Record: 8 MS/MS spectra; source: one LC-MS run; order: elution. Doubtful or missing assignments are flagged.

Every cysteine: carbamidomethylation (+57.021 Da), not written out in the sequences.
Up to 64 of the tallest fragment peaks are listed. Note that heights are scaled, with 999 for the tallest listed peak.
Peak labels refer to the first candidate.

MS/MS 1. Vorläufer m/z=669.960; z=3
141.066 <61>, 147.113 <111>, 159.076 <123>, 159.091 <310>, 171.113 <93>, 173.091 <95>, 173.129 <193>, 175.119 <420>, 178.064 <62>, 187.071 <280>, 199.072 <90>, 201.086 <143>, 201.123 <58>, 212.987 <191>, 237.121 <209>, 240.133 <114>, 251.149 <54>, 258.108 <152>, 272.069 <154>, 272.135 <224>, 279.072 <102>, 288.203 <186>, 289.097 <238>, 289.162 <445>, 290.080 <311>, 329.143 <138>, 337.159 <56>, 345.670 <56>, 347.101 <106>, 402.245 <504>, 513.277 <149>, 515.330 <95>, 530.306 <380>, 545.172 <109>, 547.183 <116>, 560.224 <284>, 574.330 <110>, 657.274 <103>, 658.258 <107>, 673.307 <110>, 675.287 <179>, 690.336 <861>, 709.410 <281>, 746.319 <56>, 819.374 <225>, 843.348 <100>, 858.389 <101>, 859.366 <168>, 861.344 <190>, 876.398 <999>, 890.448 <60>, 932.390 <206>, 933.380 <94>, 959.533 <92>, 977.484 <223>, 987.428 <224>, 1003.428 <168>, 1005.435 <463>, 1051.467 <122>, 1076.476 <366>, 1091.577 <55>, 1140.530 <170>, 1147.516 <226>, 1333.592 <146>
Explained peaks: {"876.398": "y7", "690.336": "y5", "402.245": "y3", "1005.435": "y8", "289.162": "y2", "175.119": "y1", "530.306": "y4", "1076.476": "y9", "290.080": "CE internal", "159.091": "imm(W)", "187.071": "EG internal", "289.097": "CQ internal", "1147.516": "y10", "819.374": "y6", "272.135": "y2-NH3", "987.428": "y8-H2O", "932.390": "b8", "859.366": "y7-NH3", "1003.428": "b9", "272.069": "CE-H2O internal", "258.108": "b3", "513.277": "y4-NH3", "1333.592": "y11", "201.086": "b2", "329.143": "AAEG internal", "159.076": "EG-CO internal", "547.183": "b5", "673.307": "y5-NH3", "347.101": "EGC internal", "657.274": "b6-H2O", "858.389": "y7-H2O", "843.348": "b7-H2O", "173.091": "a2", "337.159": "y5-NH3^2+", "345.670": "y5^2+"}
Peptide: AEGCEKWAAEGECQINR
Chance of being right: 75%
Other contenders: none of these (25%)
Neutral mass: 2006.858 Da

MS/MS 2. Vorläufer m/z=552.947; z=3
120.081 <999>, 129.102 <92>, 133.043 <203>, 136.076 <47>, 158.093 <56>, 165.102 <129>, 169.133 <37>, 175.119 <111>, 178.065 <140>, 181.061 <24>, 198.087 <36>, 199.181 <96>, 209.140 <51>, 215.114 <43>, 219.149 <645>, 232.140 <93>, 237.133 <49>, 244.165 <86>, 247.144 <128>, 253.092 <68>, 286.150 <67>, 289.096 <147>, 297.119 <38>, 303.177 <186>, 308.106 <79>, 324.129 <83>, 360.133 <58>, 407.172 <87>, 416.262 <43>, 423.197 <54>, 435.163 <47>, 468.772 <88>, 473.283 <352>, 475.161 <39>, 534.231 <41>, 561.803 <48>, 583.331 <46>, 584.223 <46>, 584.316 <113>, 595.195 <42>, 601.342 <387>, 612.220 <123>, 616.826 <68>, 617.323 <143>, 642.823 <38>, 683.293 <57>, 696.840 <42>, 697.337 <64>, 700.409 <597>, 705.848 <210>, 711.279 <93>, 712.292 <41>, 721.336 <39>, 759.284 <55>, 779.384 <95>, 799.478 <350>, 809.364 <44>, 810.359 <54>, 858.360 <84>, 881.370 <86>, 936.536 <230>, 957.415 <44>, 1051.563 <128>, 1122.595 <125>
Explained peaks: {"120.081": "imm(F)", "219.149": "a2", "700.409": "y7", "601.342": "y6", "473.283": "y5", "799.478": "y8", "936.536": "y9", "705.848": "y13^2+", "133.043": "imm(C(cam))", "303.177": "y3", "289.096": "CQ internal", "617.323": "y12-NH3^2+", "1051.563": "y10", "247.144": "b2", "1122.595": "y11", "584.316": "y6-NH3", "175.119": "y1", "779.384": "y14^2+", "232.140": "y2", "468.772": "y9^2+", "407.172": "b3", "858.360": "b7", "324.129": "ADH internal", "308.106": "FC internal", "616.826": "y12-H2O^2+", "253.092": "DH internal", "286.150": "y3-NH3", "697.337": "y13-NH3^2+", "360.133": "CQA internal", "158.093": "y1-NH3", "423.197": "ADHV internal", "209.140": "HV-CO internal", "237.133": "HV internal", "561.803": "y11^2+", "957.415": "b8", "416.262": "y4", "215.114": "y2-NH3", "696.840": "y13-H2O^2+", "475.161": "CQAD internal"}
Peptide: VFCQADHVVQGIAGR
Chance of being right: 75%
Other contenders: none of these (25%)
Neutral mass: 1655.819 Da

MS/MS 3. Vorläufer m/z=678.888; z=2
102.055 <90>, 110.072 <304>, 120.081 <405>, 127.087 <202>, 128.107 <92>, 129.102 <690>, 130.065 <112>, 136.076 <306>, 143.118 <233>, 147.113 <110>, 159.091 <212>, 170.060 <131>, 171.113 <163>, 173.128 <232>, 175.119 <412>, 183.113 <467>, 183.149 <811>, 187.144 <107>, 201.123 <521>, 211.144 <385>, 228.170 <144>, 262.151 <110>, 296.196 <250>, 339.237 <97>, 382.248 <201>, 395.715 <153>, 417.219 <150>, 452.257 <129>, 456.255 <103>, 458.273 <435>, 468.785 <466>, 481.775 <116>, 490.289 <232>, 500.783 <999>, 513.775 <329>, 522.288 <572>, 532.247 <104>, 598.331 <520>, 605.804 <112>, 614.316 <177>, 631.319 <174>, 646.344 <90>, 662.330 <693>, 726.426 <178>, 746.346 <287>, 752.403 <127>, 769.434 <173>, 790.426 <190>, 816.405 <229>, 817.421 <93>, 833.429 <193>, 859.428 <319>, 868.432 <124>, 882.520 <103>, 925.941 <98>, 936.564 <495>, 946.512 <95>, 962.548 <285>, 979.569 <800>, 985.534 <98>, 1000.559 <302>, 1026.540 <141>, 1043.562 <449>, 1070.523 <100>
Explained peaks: {"979.569": "y9-CH4SO", "662.330": "y6", "522.288": "y9^2+", "201.123": "b2", "598.331": "y6-CH4SO", "183.113": "b2-H2O", "1043.562": "y9", "458.273": "y4", "175.119": "y1", "513.775": "y9-NH3^2+", "296.196": "b3-H2O", "173.128": "a2", "490.289": "y9-CH4SO^2+", "816.405": "y7-NH3", "833.429": "y7", "769.434": "y7-CH4SO", "417.219": "y7^2+", "1026.540": "y9-NH3", "262.151": "y2", "882.520": "y8-CH4SO", "946.512": "y8"}
Peptide: VTIPLK[Carbamyl]GM[Oxidation]PVSR
Chance of being right: 90%
Matched intensity: 41%
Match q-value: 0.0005
Neutral mass: 1355.761 Da

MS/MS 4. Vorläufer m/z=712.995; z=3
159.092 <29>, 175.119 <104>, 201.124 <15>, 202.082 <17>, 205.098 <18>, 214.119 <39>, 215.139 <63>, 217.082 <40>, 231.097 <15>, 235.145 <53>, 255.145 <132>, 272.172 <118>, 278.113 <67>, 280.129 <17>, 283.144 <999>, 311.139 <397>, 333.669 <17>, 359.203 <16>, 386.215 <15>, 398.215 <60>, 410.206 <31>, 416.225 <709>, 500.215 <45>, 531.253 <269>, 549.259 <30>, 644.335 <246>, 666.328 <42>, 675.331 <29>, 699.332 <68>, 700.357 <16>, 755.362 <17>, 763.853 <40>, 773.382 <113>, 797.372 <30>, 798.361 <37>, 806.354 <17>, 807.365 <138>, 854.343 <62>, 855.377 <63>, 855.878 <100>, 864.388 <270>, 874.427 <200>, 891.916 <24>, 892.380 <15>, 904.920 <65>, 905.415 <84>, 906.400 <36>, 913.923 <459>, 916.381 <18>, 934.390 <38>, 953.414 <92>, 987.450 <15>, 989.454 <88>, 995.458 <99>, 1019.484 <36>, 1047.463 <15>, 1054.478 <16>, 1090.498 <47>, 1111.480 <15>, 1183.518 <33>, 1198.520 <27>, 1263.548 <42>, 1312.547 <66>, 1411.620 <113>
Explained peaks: -
Peptide: unidentified
Neutral mass: 2135.963 Da

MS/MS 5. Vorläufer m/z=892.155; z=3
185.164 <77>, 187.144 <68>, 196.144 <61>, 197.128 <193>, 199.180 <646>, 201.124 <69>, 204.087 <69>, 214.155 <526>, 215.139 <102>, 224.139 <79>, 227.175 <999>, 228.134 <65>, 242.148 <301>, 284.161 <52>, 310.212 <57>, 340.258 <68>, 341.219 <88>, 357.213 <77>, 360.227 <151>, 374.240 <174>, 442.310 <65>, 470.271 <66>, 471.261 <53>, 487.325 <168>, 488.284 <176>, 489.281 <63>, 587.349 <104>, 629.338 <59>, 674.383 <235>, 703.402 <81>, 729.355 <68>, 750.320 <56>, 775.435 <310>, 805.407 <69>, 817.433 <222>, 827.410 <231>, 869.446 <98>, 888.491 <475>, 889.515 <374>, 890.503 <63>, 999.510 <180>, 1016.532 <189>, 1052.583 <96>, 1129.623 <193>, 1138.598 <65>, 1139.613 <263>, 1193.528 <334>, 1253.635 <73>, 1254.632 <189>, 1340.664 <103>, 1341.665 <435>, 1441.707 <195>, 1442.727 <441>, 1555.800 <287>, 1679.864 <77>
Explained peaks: {"214.155": "a2", "888.491": "y8", "242.148": "b2", "817.433": "y7", "1129.623": "y10", "1016.532": "y9", "999.510": "y9-NH3", "374.240": "y3", "487.325": "y4", "341.219": "b3", "703.402": "y6", "224.139": "b2-H2O", "357.213": "y3-NH3"}
Peptide: QIVVEKVEKEGASFIQANTDINIK selected as M+1
Chance of being right: 90%
Matched intensity: 27%
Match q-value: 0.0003
Neutral mass: 2673.443 Da (M+1 peak)

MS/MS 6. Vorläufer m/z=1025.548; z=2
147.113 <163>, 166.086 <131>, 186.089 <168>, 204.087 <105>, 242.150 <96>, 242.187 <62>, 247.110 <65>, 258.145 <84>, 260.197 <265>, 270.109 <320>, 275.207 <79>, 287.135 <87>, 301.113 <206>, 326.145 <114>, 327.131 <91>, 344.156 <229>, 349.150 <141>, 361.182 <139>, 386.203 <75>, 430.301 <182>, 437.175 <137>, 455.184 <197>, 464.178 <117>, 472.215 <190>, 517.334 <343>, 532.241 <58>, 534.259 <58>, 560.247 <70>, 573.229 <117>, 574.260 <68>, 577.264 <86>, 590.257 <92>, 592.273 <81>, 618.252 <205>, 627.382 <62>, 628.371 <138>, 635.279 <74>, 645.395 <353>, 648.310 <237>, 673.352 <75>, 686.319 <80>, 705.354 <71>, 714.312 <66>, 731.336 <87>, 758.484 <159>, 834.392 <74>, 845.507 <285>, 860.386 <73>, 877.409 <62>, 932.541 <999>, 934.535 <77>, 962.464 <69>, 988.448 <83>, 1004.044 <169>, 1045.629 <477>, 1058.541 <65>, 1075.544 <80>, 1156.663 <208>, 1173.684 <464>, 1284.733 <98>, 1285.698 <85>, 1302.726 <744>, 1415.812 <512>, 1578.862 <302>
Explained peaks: {"932.541": "y9", "1302.726": "y12", "1415.812": "y13", "1045.629": "y10", "1173.684": "y11", "645.395": "y6", "517.334": "y5", "270.109": "b2-NH3", "1578.862": "y14", "845.507": "y8", "260.197": "y2", "344.156": "b3", "1156.663": "y11-NH3", "301.113": "DGQ internal", "618.252": "b5-NH3", "455.184": "b4-NH3", "472.215": "b4", "430.301": "y4", "186.089": "GQ internal", "147.113": "y1", "758.484": "y7", "349.150": "GQY internal", "628.371": "y6-NH3", "464.178": "DGQY internal", "326.145": "b3-H2O", "242.150": "QI internal", "327.131": "b3-NH3", "731.336": "b6-NH3", "287.135": "b2", "1285.698": "y12-NH3", "258.145": "SGI internal", "386.203": "IQSG internal", "635.279": "b5", "860.386": "b7-NH3", "877.409": "b7", "627.382": "y6-H2O", "242.187": "y2-H2O", "534.259": "QYLE internal"}
Peptide: K[Carbamyl]DGQYLEQISSIQSGIIK
Chance of being right: 75%
Other contenders: [Carbamyl]-KDGQYLEQISSIQSGIIK (15%)
Neutral mass: 2049.081 Da

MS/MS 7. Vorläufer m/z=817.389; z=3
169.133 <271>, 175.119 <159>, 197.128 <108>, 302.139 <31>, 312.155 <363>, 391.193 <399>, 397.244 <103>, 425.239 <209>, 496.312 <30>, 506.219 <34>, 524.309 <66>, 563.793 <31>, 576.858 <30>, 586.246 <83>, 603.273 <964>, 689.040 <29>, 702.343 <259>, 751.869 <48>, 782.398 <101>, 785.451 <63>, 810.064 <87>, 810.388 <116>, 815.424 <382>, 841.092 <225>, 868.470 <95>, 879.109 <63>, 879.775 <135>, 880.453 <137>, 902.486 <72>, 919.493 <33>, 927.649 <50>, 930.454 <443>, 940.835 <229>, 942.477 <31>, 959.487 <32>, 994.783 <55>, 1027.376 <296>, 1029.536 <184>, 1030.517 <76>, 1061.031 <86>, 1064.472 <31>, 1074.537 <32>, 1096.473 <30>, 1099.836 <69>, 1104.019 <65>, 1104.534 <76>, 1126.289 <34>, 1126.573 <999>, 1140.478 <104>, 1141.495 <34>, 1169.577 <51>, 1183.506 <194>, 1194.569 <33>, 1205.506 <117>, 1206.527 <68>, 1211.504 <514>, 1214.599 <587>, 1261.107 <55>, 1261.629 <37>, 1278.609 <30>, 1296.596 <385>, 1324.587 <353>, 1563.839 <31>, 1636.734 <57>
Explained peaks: {"1126.573": "y10", "603.273": "y5", "1211.504": "b12", "930.454": "y8", "391.193": "y3", "1296.596": "a13", "815.424": "y7", "312.155": "PVD internal", "1324.587": "b13", "1027.376": "b10", "169.133": "PV-CO internal", "702.343": "y6", "425.239": "LPVD internal", "1183.506": "a12", "175.119": "y1", "197.128": "PV internal", "1140.478": "b11", "586.246": "y5-NH3", "524.309": "PVDLV internal", "506.219": "y4", "959.487": "y17^2+", "302.139": "y5^2+", "563.793": "y10^2+"}
Peptide: GGESDSETIELALPVDLVPDSER and a sodium ion in place of a proton (+21.982 Da), position not fixed by the fragments
Chance of being right: 90%
Neutral mass: 2449.145 Da

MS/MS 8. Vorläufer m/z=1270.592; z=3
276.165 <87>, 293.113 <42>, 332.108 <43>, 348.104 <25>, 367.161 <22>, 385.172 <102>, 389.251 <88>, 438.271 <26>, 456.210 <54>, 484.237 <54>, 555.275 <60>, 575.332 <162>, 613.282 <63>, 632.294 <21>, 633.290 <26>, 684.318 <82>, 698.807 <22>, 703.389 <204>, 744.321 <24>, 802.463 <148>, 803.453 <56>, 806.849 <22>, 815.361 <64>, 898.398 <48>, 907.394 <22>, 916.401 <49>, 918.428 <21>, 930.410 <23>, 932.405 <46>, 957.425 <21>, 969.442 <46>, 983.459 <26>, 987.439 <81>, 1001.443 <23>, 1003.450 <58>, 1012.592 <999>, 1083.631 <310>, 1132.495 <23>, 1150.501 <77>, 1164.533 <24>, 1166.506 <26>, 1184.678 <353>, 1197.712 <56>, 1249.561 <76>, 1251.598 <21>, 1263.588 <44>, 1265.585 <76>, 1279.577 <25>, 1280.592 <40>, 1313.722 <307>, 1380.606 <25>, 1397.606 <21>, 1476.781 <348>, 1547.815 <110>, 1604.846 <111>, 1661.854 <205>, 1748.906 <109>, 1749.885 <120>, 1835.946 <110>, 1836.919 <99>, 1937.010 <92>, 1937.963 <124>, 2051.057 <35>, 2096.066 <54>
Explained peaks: {"1012.592": "y8", "1184.678": "y10", "1476.781": "y12", "1083.631": "y9", "1313.722": "y11", "1661.854": "y15", "703.389": "y5", "575.332": "y4", "802.463": "y6", "1604.846": "y14", "1835.946": "y17", "1547.815": "y13", "1748.906": "y16", "385.172": "PSAE internal", "1937.010": "y18", "389.251": "y3", "276.165": "y2", "456.210": "b5", "1263.588": "b12", "293.113": "YE internal", "983.459": "b10-H2O", "438.271": "PIVQ internal", "1164.533": "b11", "930.410": "b9", "1001.443": "b10"}
Peptide: APSAEIEMTAYVMMSM[Oxidation]LTSSGGAYETAPIVQWLTR selected as M+1
Chance of being right: 40%
Other contenders: APSAEIEMTAYVMM[Oxidation]SMLTSSGGAYETAPIVQWLTR selected as M+1 (25%); APSAEIEMTAYVM[Oxidation]MSMLTSSGGAYETAPIVQWLTR selected as M+1 (20%); none of these (15%)
Neutral mass: 3808.754 Da (M+1 peak)

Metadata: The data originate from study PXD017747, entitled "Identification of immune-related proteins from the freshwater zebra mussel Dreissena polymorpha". The material is from Dreissena polymorpha. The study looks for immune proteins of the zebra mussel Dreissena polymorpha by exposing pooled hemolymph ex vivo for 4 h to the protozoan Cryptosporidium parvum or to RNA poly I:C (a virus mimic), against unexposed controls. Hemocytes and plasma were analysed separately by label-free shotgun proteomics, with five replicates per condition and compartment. The protein sample was treated with trypsin for digestion. MS instrument: Q Exactive HF.